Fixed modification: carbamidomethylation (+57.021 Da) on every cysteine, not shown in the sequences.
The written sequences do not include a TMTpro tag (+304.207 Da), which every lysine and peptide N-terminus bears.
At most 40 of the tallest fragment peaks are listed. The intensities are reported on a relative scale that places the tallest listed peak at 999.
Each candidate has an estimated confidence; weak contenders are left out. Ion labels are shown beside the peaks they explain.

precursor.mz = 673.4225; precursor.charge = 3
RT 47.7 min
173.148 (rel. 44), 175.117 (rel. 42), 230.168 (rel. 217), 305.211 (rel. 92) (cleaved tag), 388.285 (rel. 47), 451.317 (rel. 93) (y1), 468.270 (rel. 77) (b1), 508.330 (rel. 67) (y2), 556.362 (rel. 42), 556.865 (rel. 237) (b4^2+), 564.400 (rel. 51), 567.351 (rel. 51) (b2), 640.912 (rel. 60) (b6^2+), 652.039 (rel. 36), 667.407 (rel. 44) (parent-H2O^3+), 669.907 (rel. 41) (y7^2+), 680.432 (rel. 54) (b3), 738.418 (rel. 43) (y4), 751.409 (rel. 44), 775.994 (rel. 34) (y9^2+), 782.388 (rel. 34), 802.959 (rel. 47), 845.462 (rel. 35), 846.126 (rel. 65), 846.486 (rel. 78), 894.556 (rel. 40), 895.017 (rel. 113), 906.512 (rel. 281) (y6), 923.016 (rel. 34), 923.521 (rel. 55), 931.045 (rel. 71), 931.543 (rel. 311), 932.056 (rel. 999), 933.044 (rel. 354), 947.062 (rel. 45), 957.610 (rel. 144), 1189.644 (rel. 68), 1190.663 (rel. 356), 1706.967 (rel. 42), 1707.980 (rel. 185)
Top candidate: YVLKPATEGK, probable
Elemental formula: C75[13C]21H159N15[15N]6O24
Cleavages seen: 7 of 9
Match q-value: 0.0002

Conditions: Species in the dataset: Homo sapiens and Bos taurus. Sample conditions: strain: Expi293; material: cell line tryptic peptides; treatment: Tris quench. Proteins were proteolysed with trypsin. The instrument in this experiment was Orbitrap Ascend; ions were fragmented by HCD.